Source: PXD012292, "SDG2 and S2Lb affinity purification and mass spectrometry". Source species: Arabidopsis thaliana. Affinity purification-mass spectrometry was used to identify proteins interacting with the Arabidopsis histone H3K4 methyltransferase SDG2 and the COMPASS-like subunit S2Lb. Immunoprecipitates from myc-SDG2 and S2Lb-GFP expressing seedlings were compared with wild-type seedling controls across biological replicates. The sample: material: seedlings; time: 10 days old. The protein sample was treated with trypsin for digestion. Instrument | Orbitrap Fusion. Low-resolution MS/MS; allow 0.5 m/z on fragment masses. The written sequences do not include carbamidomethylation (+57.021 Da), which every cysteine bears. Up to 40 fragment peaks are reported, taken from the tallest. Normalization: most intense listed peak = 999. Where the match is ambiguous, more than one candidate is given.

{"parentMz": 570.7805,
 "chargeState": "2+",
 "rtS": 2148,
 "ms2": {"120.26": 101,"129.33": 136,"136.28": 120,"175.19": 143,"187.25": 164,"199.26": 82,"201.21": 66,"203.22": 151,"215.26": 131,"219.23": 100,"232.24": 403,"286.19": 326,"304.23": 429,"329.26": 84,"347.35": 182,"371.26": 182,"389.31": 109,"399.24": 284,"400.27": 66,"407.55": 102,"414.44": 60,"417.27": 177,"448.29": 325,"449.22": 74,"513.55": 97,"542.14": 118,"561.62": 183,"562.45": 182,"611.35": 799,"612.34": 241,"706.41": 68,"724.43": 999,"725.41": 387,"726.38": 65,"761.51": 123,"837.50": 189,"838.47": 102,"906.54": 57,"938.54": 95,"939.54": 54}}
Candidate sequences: {"SDTILYTN[Deamidated]GR": "99%"}
Mods: deamidation on N8
Theoretical neutral mass: 1139.5459 Da
Precursor mass error: +0.5 ppm
Assignments: y1 (175.19), y2 (232.24), y3 (347.35), y4 (448.29), y5 (611.35), y6 (724.43), y7 (837.50), y8 (938.54), b2 (203.22), b3 (304.23), b4 (417.27), y2-17 (215.26), y3-18 (329.26), y6-18 (706.41), b3-18 (286.19), b4-18 (399.24), a4 (389.31), immonium Y (136.28), y4 13C (449.22), y5 13C (612.34), y6 13C (725.41), y7 13C (838.47), y8 13C (939.54)